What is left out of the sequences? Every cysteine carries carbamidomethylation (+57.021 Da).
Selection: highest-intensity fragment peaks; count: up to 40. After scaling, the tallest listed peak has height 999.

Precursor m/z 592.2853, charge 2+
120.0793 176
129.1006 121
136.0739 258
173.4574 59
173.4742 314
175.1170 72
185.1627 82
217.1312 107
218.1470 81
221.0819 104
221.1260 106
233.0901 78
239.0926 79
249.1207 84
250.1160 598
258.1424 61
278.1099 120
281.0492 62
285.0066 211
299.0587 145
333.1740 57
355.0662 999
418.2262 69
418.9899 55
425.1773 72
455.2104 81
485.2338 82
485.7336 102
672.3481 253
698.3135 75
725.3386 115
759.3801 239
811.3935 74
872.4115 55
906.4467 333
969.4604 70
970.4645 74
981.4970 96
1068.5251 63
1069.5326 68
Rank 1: NYFSPELDAK
How sure: 0.99
Competing matches: n/a
PTMs: none | Chemical formula: C54H78N12O18 | Monoisotopic mass: 1182.5557 Da | Mass error: +0.3 ppm | Intensity explained: 40% | Cleavages seen: 5 of 9 | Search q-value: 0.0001 | Precursor neutral mass: 1182.556 Da | Residues the ladder does not order: N1-Y2, P5-L7, A9-K10
Assigned peaks: y2 (218.1470), y3 (333.1740), y6 (672.3481), y7 (759.3801), y8 (906.4467), b2 (278.1099), b3 (425.1773), y1-H2O (129.1006), a2 (250.1160), int PELD (455.2104), imm(F) (120.0793), imm(Y) (136.0739)
Apparently also in the isolation window: LVPFSGYPSSK/2 at m/z 591.31, with y4 (418.2262), y7 (725.3386), y8 (872.4115), y9 (969.4604), y10 (1068.5251)

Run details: Species of origin: Labeo rohita. Sample conditions: material: intestine tissue; treatment: vehicle (PBS injection); time: 48 hours post infection. Peptides were produced with trypsin as the protease. Setup: Orbitrap Fusion, HCD.